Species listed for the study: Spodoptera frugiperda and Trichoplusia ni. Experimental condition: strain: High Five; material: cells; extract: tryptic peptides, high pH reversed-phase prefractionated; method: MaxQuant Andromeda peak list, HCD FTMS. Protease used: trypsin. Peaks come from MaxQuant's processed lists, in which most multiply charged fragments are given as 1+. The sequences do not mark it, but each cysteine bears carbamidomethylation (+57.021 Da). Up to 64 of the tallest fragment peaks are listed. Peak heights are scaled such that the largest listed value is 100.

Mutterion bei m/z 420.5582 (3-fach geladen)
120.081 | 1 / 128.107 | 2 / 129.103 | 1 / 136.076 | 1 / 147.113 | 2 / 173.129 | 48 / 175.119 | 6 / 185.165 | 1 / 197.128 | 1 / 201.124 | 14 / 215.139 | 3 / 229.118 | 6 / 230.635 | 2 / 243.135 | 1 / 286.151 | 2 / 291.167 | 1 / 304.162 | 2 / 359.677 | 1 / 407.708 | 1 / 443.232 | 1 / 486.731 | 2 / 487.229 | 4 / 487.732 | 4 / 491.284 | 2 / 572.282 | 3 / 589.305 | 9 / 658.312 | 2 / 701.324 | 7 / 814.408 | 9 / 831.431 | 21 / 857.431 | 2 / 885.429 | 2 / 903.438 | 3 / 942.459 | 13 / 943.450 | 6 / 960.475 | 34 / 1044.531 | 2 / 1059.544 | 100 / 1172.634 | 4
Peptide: SLVELEERER [very high, 99%]
Modified residues: none
Monoisotopic mass: 1258.6517 Da
Precursor error: +0.8 ppm
Order taken from the database: none
Assigned peaks:
120.081 | 1 (?) / 128.107 | 2 (?) / 129.103 | 1 (?) / 136.076 | 1 (?) / 147.113 | 2 (?) / 173.129 | 48 (a2+) / 175.119 | 6 (y1+) / 185.165 | 1 (?) / 197.128 | 1 (?) / 201.124 | 14 (b2+) / 215.139 | 3 (internal-EL-CO) / 229.118 | 6 (internal-VE) / 230.635 | 2 (y3++) / 243.135 | 1 (internal-EL) / 286.151 | 2 (y2-H2O+) / 291.167 | 1 (?) / 304.162 | 2 (y2+) / 359.677 | 1 (y5++) / 407.708 | 1 (y6-NH3++) / 443.232 | 1 (y3-NH3+) / 486.731 | 2 (?) / 487.229 | 4 (?) / 487.732 | 4 (?) / 491.284 | 2 (?) / 572.282 | 3 (y4-NH3+) / 589.305 | 9 (y4+) / 658.312 | 2 (?) / 701.324 | 7 (y5-NH3+) / 814.408 | 9 (y6-NH3+) / 831.431 | 21 (y6+) / 857.431 | 2 (?) / 885.429 | 2 (?) / 903.438 | 3 (?) / 942.459 | 13 (y7-H2O+) / 943.450 | 6 (y7-NH3+) / 960.475 | 34 (y7+) / 1044.531 | 2 (?) / 1059.544 | 100 (y8+) / 1172.634 | 4 (y9+)